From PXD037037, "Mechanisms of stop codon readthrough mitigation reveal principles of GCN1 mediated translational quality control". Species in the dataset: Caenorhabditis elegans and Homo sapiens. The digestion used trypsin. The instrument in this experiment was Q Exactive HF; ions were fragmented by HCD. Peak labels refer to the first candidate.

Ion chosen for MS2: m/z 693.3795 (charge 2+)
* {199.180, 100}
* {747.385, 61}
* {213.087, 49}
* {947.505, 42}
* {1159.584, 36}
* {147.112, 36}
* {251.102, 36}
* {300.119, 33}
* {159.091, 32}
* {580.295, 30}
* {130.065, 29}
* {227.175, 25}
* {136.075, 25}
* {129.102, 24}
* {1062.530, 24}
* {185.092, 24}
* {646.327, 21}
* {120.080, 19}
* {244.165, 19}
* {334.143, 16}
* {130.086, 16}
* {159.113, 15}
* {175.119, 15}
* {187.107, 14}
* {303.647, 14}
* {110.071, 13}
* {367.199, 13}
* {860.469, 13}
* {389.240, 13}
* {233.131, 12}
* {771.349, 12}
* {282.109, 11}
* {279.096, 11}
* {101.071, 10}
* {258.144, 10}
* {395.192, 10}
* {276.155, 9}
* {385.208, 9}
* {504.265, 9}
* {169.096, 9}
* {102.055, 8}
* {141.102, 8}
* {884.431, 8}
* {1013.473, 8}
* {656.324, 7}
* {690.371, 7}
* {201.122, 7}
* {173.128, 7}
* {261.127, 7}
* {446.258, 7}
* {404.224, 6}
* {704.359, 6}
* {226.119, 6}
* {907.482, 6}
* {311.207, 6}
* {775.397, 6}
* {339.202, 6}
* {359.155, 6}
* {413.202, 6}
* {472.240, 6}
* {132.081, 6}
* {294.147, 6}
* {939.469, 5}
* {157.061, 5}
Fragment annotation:
y1 +K 147.112
y2 +E 276.155
y3 +I 389.240
y4 +D 504.265
y5 +K[+58.0055] 690.371
y6 +G 747.385
y7 +I 860.469
y8 +S 947.505
y9 +D 1062.530
y10 +P 1159.584
y10^2 580.295
b2 +LI 227.175
y1-H2O 129.102
y1-NH3 130.086
y2-H2O 258.144
a2 199.180
internal SI-CO 173.128
internal PD-CO 185.092
internal SI 201.122
internal PD 213.087
internal PDS-H2O 282.109
internal PDS 300.119
internal GK[+58.0055]D 359.155
internal IPDS 413.202
internal IGK[+58.0055]D 472.240
internal PDSIGK[+58.0055] 656.324
E immonium 102.055
Proposed peptides: {"LIPDSIGK[+58.0055]DIEK": "moderate, 75%"}
Observed mass: 1384.744 Da